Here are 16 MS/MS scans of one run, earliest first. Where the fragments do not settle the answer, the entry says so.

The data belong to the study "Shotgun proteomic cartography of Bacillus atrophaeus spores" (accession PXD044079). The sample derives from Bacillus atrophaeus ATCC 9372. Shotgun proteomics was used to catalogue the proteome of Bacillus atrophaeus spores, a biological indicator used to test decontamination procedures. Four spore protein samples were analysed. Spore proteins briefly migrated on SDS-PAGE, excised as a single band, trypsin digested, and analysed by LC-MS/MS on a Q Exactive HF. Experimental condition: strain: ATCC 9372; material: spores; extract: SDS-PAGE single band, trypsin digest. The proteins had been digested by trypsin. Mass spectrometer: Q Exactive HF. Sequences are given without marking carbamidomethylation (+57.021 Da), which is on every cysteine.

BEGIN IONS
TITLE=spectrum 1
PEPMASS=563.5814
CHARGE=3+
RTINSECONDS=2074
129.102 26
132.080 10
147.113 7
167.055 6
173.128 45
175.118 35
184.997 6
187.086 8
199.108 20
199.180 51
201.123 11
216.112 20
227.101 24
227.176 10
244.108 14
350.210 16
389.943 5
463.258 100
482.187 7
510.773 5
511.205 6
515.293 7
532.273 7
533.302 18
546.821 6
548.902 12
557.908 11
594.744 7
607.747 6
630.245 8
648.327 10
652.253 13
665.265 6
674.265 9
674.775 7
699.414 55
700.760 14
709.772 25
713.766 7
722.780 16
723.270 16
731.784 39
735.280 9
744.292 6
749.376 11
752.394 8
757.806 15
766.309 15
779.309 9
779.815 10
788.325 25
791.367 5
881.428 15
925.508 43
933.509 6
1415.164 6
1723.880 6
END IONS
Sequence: LLDDSQTETDETKR with a calcium ion in place of two protons (+37.947 Da) (unlocalised) (confidence 90%)
Observed mass: 1687.722 Da
Fragment ions: 175.118 (y1), 199.180 (a2), 227.176 (b2), 515.293 (y4-H2O), 533.302 (y4), 557.908 (p-NH3 3+), 648.327 (y5), 665.265 (y11-H2O 2+), 674.265 (y11 2+), 722.780 (y12-H2O 2+), 723.270 (y12-NH3 2+), 731.784 (y12 2+), 749.376 (y6), 757.806 (b13 2+), 779.309 (y13-H2O 2+), 779.815 (y13-NH3 2+), 788.325 (y13 2+)

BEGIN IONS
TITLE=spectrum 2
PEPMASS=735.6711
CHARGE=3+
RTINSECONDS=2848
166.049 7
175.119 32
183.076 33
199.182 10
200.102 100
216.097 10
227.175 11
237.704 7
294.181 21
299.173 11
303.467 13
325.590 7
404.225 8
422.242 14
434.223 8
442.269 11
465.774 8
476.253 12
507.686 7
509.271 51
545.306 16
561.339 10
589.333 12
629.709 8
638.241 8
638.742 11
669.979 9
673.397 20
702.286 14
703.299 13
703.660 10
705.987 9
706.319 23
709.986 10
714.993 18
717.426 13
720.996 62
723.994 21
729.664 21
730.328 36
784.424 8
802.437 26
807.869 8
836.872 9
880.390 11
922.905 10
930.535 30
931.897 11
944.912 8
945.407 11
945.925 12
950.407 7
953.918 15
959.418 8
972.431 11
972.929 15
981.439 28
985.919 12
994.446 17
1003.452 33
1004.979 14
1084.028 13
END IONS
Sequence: AQVEETTSEFDKEKLQER plus a calcium ion in place of two protons (+37.947 Da), site not determined (confidence 40%)
Observed mass: 2203.991 Da
Fragment ions: 175.119 (y1), 183.076 (b2-NH3), 200.102 (b2), 299.173 (b3), 465.774 (y7 2+), 545.306 (y4), 673.397 (y5), 702.286 (b12 2+), 729.664 (p-H2O 3+), 784.424 (y6-H2O), 802.437 (y6), 930.535 (y7), 944.912 (y15-H2O 2+), 945.407 (y15-NH3 2+), 953.918 (y15 2+), 994.446 (y16-H2O 2+), 1003.452 (y16 2+)

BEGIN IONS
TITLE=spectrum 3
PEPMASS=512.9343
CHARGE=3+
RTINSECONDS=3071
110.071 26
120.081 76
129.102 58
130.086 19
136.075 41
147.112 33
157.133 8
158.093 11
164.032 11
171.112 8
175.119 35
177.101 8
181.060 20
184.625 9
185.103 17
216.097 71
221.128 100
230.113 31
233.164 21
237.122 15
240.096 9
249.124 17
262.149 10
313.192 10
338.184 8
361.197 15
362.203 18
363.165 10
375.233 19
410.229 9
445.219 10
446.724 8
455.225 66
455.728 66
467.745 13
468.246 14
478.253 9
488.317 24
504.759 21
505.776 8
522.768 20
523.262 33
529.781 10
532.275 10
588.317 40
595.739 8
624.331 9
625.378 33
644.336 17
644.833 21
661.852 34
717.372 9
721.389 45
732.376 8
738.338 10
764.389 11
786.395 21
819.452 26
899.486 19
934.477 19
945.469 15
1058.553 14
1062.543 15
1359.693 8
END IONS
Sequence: TFTQISHPYVNTK with an M+1 precursor (confidence 99%)
Formula: C70H106N18O21; Matched intensity: 38%; Observed mass: 1535.781 Da (M+1 peak)
Fragment ions: 110.071 (imm. H), 120.081 (imm. F), 129.102 (y1-H2O), 130.086 (y1-NH3), 136.075 (imm. Y), 147.112 (y1), 221.128 (a2), 249.124 (b2), 338.184 (int. ISH), 361.197 (y6 2+), 362.203 (y3), 529.781 (y9 2+), 624.331 (y5), 644.336 (y11 2+), 644.833 (y11 2+ M+1), 721.389 (y6), 945.469 (y8), 1058.553 (y9)

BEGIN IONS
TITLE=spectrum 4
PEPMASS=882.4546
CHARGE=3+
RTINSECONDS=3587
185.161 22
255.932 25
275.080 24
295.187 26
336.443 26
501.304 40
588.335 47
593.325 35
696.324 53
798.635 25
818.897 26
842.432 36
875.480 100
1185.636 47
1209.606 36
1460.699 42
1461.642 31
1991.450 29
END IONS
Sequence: no peptide assigned
Observed mass: 2644.342 Da

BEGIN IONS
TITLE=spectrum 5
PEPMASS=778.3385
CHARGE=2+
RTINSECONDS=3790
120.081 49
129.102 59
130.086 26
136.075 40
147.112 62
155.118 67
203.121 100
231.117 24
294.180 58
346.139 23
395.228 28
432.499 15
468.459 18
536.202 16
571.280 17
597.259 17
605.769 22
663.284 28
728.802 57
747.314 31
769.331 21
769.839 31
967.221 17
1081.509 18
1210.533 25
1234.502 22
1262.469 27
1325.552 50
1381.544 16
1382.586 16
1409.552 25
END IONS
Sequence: VMDENSAQTYTFK, carrying a sodium ion in place of a proton (+21.982 Da) at an undetermined site (confidence 90%)
Observed mass: 1554.662 Da
Fragment ions: 120.081 (imm. F), 129.102 (y1-H2O), 130.086 (y1-NH3), 136.075 (imm. Y), 147.112 (y1), 203.121 (a2), 231.117 (b2), 294.180 (y2), 346.139 (b3), 395.228 (y3), 597.259 (y10-NH3 2+), 605.769 (y10 2+), 663.284 (y11 2+), 728.802 (y12 2+), 769.331 (p-H2O 2+), 769.839 (p-H2O 2+ M+1), 1210.533 (y10), 1325.552 (y11), 1409.552 (b12)

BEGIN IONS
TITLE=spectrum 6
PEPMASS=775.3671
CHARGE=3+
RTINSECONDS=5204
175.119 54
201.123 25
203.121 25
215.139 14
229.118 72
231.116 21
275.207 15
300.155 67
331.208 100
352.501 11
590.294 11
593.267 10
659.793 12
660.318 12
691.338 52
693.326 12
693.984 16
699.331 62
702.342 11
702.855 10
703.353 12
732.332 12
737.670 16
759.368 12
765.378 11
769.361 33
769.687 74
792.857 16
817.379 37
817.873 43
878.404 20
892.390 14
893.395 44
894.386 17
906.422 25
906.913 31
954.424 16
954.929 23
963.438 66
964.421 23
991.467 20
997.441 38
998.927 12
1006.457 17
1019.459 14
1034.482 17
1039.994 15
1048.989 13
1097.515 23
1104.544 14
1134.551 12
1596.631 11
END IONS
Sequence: no confident match
Observed mass: 2323.079 Da

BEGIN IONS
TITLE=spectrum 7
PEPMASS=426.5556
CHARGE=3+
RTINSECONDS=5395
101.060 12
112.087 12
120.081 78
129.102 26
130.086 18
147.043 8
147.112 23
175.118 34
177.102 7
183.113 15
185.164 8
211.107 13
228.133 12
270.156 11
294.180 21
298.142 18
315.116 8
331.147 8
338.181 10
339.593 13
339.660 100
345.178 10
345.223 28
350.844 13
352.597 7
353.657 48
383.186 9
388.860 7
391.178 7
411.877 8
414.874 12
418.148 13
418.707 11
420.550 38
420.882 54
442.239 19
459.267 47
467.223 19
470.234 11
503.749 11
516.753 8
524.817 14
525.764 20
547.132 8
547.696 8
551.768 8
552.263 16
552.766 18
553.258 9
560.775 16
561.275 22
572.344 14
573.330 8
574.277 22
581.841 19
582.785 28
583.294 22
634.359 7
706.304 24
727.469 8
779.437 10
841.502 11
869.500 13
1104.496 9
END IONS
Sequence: LNTLPELNGLR + a calcium ion in place of two protons (+37.947 Da) (site open) (confidence 90%)
Observed mass: 1276.645 Da
Fragment ions: 112.087 (imm. R-NH3), 175.118 (y1), 211.107 (b2-NH3), 228.133 (b2), 345.223 (y3), 350.844 (y9 3+), 388.860 (y10 3+), 420.550 (p-H2O 3+), 420.882 (p-NH3 3+), 442.239 (y4-NH3), 459.267 (y4), 516.753 (y9-H2O 2+), 525.764 (y9 2+), 572.344 (y5), 574.277 (y10-NH3 2+), 582.785 (y10 2+), 706.304 (b6)

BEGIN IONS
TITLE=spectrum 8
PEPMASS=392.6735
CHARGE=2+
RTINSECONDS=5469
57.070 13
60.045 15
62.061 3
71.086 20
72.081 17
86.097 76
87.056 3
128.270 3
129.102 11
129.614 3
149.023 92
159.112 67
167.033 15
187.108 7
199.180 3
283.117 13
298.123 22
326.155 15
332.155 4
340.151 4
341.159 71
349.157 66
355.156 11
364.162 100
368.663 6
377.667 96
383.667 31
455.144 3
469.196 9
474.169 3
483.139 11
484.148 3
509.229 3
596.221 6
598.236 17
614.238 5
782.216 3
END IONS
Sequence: SVEELLG, carrying a calcium ion in place of two protons (+37.947 Da) at an undetermined site (confidence 65%)
Observed mass: 783.332 Da
Fragment ions: 60.045 (a1), 72.081 (imm. V), 86.097 (imm. L/I), 159.112 (a2), 187.108 (b2), 383.667 (p-H2O 2+), 455.144 (a4), 469.196 (y4), 483.139 (b4), 596.221 (b5), 598.236 (y5)

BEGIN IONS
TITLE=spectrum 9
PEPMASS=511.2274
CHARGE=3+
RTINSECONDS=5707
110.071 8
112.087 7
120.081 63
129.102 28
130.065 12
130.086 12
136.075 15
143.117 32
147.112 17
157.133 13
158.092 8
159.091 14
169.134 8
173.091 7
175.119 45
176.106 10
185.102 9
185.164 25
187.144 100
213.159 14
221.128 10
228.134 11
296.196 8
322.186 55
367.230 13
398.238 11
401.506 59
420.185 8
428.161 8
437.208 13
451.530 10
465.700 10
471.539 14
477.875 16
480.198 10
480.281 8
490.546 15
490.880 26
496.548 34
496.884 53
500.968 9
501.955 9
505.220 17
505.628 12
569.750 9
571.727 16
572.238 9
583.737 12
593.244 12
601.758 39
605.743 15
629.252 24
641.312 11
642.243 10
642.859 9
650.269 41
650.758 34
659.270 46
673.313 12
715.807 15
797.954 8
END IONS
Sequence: TLDGWYALHDFR, carrying a calcium ion in place of two protons (+37.947 Da) at an undetermined site (confidence 90%)
Observed mass: 1530.660 Da
Fragment ions: 110.071 (imm. H), 112.087 (imm. R-NH3), 120.081 (imm. F), 136.075 (imm. Y), 158.092 (y1-NH3), 159.091 (imm. W), 175.119 (y1), 187.144 (a2), 322.186 (y2), 401.506 (y9 3+), 480.198 (y7 2+), 505.220 (p-H2O 3+), 593.244 (y9-NH3 2+), 601.758 (y9 2+), 605.743 (b10 2+), 650.269 (y10-H2O 2+), 650.758 (y10-NH3 2+), 659.270 (y10 2+), 715.807 (y11 2+)

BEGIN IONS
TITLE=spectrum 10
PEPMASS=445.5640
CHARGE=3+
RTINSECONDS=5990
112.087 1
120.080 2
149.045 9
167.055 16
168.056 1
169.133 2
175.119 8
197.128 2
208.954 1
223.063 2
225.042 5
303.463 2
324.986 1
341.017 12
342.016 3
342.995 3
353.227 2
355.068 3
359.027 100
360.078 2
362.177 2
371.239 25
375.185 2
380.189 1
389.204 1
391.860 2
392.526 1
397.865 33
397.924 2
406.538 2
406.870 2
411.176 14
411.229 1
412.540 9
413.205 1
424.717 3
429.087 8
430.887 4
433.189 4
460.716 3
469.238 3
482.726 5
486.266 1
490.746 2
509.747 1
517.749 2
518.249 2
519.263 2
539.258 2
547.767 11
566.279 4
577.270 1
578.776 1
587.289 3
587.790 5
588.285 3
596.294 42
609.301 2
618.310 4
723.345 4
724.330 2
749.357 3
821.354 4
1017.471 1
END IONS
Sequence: VPGTPFVLDPVR, carrying a calcium ion in place of two protons (+37.947 Da) at an undetermined site (confidence 40%)
Observed mass: 1333.670 Da
Fragment ions: 112.087 (imm. R-NH3), 120.080 (imm. F), 169.133 (a2), 175.119 (y1), 197.128 (b2), 353.227 (y3-H2O), 371.239 (y3), 380.189 (y10 3+), 412.540 (y11 3+), 490.746 (y8 2+), 609.301 (y11-H2O 2+), 618.310 (y11 2+)

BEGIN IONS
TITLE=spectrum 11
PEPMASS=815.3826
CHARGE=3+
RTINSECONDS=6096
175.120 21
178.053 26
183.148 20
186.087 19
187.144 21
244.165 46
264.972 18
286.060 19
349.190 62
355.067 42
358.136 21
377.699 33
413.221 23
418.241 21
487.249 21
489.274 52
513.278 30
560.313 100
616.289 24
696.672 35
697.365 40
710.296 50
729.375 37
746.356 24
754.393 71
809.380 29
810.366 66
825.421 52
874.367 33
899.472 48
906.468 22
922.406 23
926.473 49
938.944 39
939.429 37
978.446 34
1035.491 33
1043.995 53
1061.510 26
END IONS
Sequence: GDANPILLIDEDDVTAGHAASVGR plus a calcium ion in place of two protons (+37.947 Da), site not determined (confidence 40%)
Observed mass: 2443.126 Da
Fragment ions: 175.120 (y1), 186.087 (int. AN), 349.190 (y7 2+), 358.136 (b4), 377.699 (y8 2+), 413.221 (y9 2+), 418.241 (y4), 489.274 (y5), 513.278 (y11 2+), 560.313 (y6), 697.365 (y7), 754.393 (y8), 809.380 (p-H2O 3+), 825.421 (y9), 926.473 (y10), 938.944 (y18 2+), 978.446 (b19 2+), 1035.491 (y20-NH3 2+), 1043.995 (y20 2+)

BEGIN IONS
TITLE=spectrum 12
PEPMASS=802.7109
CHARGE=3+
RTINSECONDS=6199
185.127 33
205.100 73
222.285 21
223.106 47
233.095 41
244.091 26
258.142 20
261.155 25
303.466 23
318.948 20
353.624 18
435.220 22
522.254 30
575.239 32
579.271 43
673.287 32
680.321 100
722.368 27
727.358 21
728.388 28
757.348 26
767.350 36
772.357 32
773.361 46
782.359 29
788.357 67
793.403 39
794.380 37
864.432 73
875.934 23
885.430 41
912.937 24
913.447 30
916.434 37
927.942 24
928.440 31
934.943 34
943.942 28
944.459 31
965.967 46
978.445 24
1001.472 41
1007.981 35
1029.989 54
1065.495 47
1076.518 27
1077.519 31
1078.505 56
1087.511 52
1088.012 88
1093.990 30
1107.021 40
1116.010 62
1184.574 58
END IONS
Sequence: MTDGAVLVTTSTDRDMITALEK with a calcium ion in place of two protons (+37.947 Da) (unlocalised) (confidence 40%)
Observed mass: 2405.111 Da
Fragment ions: 205.100 (a2), 233.095 (b2), 244.091 (int. DGA), 575.239 (b6), 773.361 (b15-H2O 2+), 782.359 (b15 2+), 916.434 (y16 2+), 965.967 (y17 2+), 1001.472 (y18 2+), 1029.989 (y19 2+), 1076.518 (b11), 1077.519 (b11 M+1), 1078.505 (y20-H2O 2+), 1087.511 (y20 2+), 1088.012 (y20 2+ M+1)

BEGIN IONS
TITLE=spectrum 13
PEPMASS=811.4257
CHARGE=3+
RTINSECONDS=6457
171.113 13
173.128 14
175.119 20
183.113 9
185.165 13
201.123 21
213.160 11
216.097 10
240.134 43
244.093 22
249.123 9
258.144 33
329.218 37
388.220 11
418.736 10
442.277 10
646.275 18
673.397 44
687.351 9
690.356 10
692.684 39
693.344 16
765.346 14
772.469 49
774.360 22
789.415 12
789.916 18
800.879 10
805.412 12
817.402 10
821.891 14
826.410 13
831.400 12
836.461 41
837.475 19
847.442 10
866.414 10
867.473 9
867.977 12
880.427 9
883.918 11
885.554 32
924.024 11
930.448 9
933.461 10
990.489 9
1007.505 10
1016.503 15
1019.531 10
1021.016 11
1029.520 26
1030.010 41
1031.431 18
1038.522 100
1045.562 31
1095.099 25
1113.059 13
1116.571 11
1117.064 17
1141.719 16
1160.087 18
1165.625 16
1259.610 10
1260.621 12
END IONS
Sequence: ISGVPIVDNNEDQKLVGIITNR plus a potassium ion in place of a proton (+37.956 Da), site not determined (confidence 90%)
Observed mass: 2431.255 Da
Fragment ions: 171.113 (int. GI), 173.128 (a2), 175.119 (y1), 183.113 (b2-H2O), 185.165 (int. IV-CO), 201.123 (b2), 213.160 (int. IV), 216.097 (int. TN), 240.134 (b3-H2O), 244.093 (int. NE), 258.144 (b3), 673.397 (y6), 765.346 (b14-H2O 2+), 772.469 (y7), 774.360 (b14 2+), 805.412 (p-H2O 3+), 821.891 (b15-H2O 2+), 880.427 (b16 2+), 883.918 (y15 2+), 885.554 (y8), 933.461 (b9), 1029.520 (y18-H2O 2+), 1030.010 (y18-NH3 2+), 1038.522 (y18 2+), 1116.571 (y20 2+), 1117.064 (y20 2+ M+1), 1141.719 (y10), 1160.087 (y21 2+)

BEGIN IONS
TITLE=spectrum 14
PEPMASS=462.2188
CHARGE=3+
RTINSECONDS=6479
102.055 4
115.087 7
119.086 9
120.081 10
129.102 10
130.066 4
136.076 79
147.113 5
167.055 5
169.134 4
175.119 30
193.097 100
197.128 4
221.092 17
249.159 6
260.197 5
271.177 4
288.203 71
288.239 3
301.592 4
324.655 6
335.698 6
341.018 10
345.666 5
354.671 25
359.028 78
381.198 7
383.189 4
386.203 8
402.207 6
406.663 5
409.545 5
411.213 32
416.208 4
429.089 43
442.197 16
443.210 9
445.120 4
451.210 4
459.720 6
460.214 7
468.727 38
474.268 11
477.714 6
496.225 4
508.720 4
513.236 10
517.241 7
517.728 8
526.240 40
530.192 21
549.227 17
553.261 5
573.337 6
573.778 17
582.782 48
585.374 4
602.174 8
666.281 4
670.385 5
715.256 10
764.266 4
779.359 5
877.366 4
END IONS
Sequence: GYLDDIPVADIR, carrying a calcium ion in place of two protons (+37.947 Da) at an undetermined site (confidence 90%)
Observed mass: 1383.635 Da
Fragment ions: 136.076 (imm. Y), 169.134 (int. PV-CO), 175.119 (y1), 193.097 (a2), 197.128 (int. PV), 221.092 (b2), 271.177 (y2-NH3), 288.203 (y2), 335.698 (y6 2+), 383.189 (int. PVAD), 386.203 (y3-NH3), 443.210 (y11 3+), 459.720 (y8-H2O 2+), 460.214 (y8-NH3 2+), 468.727 (y8 2+), 474.268 (y4), 517.728 (y9-NH3 2+), 526.240 (y9 2+), 573.337 (y5), 573.778 (y10-H2O 2+), 582.782 (y10 2+), 602.174 (b5), 670.385 (y6), 715.256 (b6)

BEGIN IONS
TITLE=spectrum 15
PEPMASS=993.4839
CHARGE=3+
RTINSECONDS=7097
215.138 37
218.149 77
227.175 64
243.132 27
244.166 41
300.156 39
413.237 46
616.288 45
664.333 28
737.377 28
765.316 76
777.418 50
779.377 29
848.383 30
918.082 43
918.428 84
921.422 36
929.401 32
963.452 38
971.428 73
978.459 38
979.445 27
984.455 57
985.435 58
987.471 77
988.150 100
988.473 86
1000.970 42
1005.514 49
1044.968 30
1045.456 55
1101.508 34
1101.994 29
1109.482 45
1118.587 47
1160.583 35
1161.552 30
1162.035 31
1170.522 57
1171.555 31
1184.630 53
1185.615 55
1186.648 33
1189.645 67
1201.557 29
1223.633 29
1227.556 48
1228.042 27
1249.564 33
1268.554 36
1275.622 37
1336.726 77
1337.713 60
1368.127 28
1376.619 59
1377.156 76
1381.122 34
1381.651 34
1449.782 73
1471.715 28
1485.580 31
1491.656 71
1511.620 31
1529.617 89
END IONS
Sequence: LIGELNHIDLAFLPIGDNFTMGPEDAK and a potassium ion in place of a proton (+37.956 Da), position not fixed by the fragments (confidence 40%)
Observed mass: 2977.430 Da
Fragment ions: 218.149 (y2), 227.175 (b2), 300.156 (int. IGE), 413.237 (b4), 616.288 (y6), 765.316 (y14 2+), 777.418 (b7), 848.383 (y8), 978.459 (y18-H2O 2+), 987.471 (y18 2+), 1005.514 (b9), 1044.968 (y19 2+), 1101.508 (y20 2+), 1109.482 (y10), 1161.552 (y21-NH3 2+), 1189.645 (b11), 1201.557 (b22-H2O 2+), 1336.726 (b12), 1368.127 (y25-NH3 2+), 1376.619 (y25 2+), 1381.122 (b25 2+), 1449.782 (b13), 1511.620 (y14-H2O), 1529.617 (y14)

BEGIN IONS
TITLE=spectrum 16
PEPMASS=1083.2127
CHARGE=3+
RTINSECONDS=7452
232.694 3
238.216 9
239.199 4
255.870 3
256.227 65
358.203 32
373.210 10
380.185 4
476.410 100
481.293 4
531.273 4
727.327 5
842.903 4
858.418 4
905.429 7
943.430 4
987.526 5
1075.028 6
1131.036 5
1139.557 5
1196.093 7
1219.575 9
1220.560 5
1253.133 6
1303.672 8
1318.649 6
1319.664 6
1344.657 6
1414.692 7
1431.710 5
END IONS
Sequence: TREMEN(deam)GAIELVAGTELIVTMDEVLGTPEK with an M+1 precursor (confidence 45%); or TREMENGAIELVAGTELIVTMDEVLGTPEK with an M+2 precursor (confidence 15%)
The extra dalton could be deamidation or an isotope peak.
Observed mass: 3246.616 Da (M+1 peak)
Fragment ions (first sequence): 373.210 (y3), 531.273 (y5), 842.903 (b16-H2O 2+), 1219.575 (y11), 1318.649 (y12), 1319.664 (y12 M+1), 1344.657 (b12), 1414.692 (y13-NH3), 1431.710 (y13)